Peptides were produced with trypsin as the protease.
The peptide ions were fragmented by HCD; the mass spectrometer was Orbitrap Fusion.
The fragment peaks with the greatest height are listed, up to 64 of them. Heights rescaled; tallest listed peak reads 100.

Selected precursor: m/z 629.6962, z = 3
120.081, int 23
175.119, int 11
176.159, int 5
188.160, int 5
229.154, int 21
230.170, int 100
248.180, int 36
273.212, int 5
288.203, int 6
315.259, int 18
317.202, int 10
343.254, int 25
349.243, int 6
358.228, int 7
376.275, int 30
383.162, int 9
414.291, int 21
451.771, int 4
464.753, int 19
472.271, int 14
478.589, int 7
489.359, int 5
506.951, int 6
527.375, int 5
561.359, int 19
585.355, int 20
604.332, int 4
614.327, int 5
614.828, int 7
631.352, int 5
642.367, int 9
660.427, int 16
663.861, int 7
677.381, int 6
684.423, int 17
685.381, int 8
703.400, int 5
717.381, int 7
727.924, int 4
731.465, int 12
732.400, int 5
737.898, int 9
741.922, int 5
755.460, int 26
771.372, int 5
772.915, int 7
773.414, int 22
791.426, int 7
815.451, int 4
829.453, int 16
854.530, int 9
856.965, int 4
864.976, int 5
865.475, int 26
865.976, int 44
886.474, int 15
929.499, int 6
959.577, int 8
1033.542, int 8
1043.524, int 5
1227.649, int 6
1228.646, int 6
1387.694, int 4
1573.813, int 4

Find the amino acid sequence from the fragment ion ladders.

The uncharged mass of the precursor at m/z 629.6962 (3+) is 1886.067 Da.

The y ions, taken from the C-terminus, build up from water plus a proton (19.018):
y1 175.119: +156.101 = R
y ion 631.352: +456.233 = a gap that this step does not resolve
y ion 732.400: +101.048 = T
y ion 829.453: +97.053 = P
y ion 886.474: +57.021 = G
y ion 1033.542: +147.068 = F
MH+ exceeds the last y ion by 853.53, corresponding to a gap that this step does not resolve

For the b series, read from the N-terminus and start from a proton (1.007):
b1 358.228: +357.221 = Q with the terminal +229.16
b2 472.271: +114.043 = N
b3 585.355: +113.084 = L/I
b4 684.423: +99.068 = V
b5 755.460: +71.037 = A
b6 854.530: +99.070 = V

Partial sequence: [TMT6plex]-QNLVAVFGPT{456.233}R. Leu and Ile weigh the same, so both are written L.

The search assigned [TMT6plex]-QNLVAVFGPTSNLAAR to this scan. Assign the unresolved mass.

456.233 Da is SNLAA, whose residues add up to 456.233.
Peptide mass: 1886.058 Da (calculated).

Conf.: 99%
Assigned peaks: 120.081 imm F, 175.119 y1, 230.170 tag ion, 358.228 b1, 472.271 b2, 585.355 b3, 614.327 y6-NH3, 631.352 y6, 684.423 b4, 732.400 y7, 755.460 b5, 829.453 y8, 854.530 b6, 886.474 y9, 1033.542 y10